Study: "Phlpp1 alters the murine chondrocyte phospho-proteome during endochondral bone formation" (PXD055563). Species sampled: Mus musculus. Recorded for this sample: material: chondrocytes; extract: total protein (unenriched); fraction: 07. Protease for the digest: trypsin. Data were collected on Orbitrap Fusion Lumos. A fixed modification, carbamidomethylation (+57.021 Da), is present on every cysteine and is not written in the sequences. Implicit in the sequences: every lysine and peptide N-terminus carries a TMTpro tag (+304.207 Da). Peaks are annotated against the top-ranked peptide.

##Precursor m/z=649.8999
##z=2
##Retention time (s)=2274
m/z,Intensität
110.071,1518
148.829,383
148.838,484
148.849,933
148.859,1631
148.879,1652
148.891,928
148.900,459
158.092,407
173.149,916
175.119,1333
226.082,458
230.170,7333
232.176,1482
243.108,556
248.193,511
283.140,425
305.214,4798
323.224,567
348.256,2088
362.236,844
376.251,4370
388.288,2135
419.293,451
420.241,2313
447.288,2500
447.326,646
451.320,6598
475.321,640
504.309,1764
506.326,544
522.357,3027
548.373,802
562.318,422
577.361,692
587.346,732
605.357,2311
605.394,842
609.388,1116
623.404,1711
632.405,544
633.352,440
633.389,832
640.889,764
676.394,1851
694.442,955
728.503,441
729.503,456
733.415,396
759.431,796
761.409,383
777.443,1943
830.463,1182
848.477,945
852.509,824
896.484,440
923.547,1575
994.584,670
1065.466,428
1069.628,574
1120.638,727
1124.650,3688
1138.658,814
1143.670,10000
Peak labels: 451.320: y(1) +K, 522.357: y(2) +A, 623.404: y(3) +T, 694.442: y(4) +A, 852.509: y(6) +GT, 923.547: y(7) +A, 376.251: b(1) +A, 447.288: b(2) +A, 504.309: b(3) +G, 605.357: b(4) +T, 676.394: b(5) +A, 777.443: b(6) +T, 848.477: b(7) +A, 605.394: y(3)-H2O, 587.346: b(4)-H2O, 759.431: b(6)-H2O, 830.463: b(7)-H2O, 348.256: a(1), 419.293: a(2), 577.361: a(4), 640.889: p-H2O(2+), 305.214: cleaved tag
Candidate: AAGTATAK, probability 0.99
Theoretical neutral mass: 1297.7851 Da
Error: +0.1 ppm
Intensity explained: 45%
Cleavages seen: 7 of 7
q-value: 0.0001
Protein: Histone H1.4 (H1-4, P43274)
Position in protein: 141-148
Organism: Mus musculus
Neutral mass: 1297.785 Da
Stretches of unproven order: none